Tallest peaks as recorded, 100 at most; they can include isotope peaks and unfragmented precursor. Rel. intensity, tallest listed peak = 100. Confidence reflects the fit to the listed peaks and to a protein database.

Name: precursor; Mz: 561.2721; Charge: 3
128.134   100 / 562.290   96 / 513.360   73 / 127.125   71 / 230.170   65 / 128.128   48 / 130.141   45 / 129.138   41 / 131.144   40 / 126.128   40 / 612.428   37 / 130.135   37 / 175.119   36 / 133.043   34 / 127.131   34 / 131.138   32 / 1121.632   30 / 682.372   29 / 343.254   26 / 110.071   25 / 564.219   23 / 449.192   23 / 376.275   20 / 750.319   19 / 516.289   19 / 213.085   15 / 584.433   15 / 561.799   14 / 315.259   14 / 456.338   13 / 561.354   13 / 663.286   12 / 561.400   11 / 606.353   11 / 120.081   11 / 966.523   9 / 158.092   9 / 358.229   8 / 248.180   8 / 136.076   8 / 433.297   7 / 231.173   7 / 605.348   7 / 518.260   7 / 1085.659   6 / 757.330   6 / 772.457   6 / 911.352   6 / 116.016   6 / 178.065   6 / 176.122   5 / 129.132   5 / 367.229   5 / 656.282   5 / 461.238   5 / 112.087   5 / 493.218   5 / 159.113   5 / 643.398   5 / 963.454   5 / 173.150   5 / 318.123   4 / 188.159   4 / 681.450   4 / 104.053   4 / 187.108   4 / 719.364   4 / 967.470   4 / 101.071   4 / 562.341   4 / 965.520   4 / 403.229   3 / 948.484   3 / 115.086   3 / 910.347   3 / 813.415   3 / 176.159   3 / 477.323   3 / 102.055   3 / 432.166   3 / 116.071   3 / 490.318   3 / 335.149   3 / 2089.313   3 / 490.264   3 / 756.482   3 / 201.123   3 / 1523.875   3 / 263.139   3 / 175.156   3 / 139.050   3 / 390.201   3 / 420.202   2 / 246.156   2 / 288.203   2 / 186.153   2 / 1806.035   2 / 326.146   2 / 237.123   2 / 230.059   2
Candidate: [TMT6plex]-LLGVC[Carbamidomethyl]C[Carbamidomethyl]SVDNC[Carbamidomethyl]R (almost certain)
Calculated mass: 1680.7949 Da; Backbone bonds with an ion: 11 of 11; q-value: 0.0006; Organism: Homo sapiens; Precursor neutral mass: 1680.794 Da
Peak assignments: 112.087 is R-NH3 immonium; 126.128 is reporter ion; 127.125 is reporter ion; 127.131 is reporter ion; 128.128 is reporter ion; 128.134 is reporter ion; 129.132 is reporter ion; 129.138 is reporter ion; 130.135 is reporter ion; 130.141 is reporter ion; 131.138 is reporter ion; 131.144 is reporter ion; 133.043 is C(cam) immonium; 158.092 is y_1-NH3; 175.119 is y_1; 176.122 is y_1+i; 230.170 is cleaved tag; 231.173 is cleaved tag+i; 315.259 is a_1; 318.123 is y_2-NH3; 335.149 is y_2; 343.254 is b_1; 432.166 is y_3-NH3; 449.192 is y_3; 456.338 is b_2; 513.360 is b_3; 564.219 is y_4; 584.433 is a_4; 612.428 is b_4; 663.286 is y_5; 750.319 is y_6; 772.457 is b_5; 910.347 is y_7

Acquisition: Sample source (organism): Homo sapiens. Recorded for this sample: material: esophageal biopsy; multiplexed: Barrett's esophagus, paired adjacent normal and non-Barrett's control biopsies. The proteins underwent trypsin digestion. The peptides were measured on Q Exactive HF-X. Note that fragments of known charge are reported as if singly charged.